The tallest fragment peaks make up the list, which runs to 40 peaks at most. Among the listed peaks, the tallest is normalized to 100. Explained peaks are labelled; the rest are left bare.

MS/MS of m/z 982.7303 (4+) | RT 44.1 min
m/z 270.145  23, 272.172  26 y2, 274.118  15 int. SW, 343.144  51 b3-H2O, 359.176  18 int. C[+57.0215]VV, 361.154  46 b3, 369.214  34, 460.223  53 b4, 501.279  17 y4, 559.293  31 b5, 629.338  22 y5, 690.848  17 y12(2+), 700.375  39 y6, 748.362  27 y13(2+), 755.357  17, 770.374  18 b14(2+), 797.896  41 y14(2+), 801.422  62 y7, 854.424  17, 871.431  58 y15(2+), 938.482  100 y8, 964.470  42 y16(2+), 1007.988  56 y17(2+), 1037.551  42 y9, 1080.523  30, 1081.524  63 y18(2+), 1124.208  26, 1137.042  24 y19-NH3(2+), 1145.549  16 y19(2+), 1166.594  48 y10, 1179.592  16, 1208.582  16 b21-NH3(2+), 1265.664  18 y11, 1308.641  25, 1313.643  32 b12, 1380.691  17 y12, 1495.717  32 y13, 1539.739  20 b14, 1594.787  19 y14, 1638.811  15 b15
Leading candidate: VTC[+57.0215]VVVDISKDD[-18.0106]PEVQFSWFVDDVEVHTAQTQPR
Estimated probability: 0.30
Runners-up: VTC[+57.0215]VVVD[-18.0106]ISKDDPEVQFSWFVDDVEVHTAQTQPR (0.30); VTC[+57.0215]VVVDISKD[-18.0106]DPEVQFSWFVDDVEVHTAQTQPR (0.30)

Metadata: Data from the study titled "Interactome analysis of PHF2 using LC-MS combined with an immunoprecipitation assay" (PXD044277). Sample organism: Homo sapiens. The sample: strain: HepG2; material: cells; genotype: overexpression of Flag/SBP-tagged PHF2; extract: anti-Flag affinity pull-down; treatment: bait: Flag/SBP-PHF2. Digestion enzyme: trypsin. The mass spectrometer used was Q Exactive, with HCD as the fragmentation method.